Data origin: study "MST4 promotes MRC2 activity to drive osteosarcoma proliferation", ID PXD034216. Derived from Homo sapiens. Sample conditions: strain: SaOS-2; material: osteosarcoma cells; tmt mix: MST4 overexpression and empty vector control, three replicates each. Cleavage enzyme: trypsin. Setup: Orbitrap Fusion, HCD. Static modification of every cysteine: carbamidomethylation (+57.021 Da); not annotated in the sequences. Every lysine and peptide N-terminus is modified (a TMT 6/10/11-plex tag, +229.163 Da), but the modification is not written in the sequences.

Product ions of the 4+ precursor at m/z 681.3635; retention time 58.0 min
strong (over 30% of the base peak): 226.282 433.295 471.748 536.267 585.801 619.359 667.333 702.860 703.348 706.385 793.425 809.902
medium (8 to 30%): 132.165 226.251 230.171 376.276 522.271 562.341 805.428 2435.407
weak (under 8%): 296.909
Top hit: AEFEVHEVYAVDVLVSSGEGK (99%)
Mods: only the fixed ones; Chemical formula: C117[13C]8H194N26[15N]2O39; Calculated monoisotopic mass: 2721.4267 Da; Precursor error: -0.7 ppm; Cleavages seen: 13 of 20; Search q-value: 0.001; Source protein: Proliferation-associated protein 2G4 (PA2G4, Q9UQ80); Stretches of unproven order: A1-V5, V11-D12, V13-V15
Explained peaks: 376.276 [y1] | 433.295 [y2] | 562.341 [y3] | 619.359 [y4] | 706.385 [y5] | 793.425 [y6] | 805.428 [b5] | 471.748 [b6(2+)] | 536.267 [b7(2+)] | 585.801 [b8(2+)] | 667.333 [b9(2+)] | 702.860 [b10(2+)] | 809.902 [b12(2+)] | 230.171 [cleaved tag]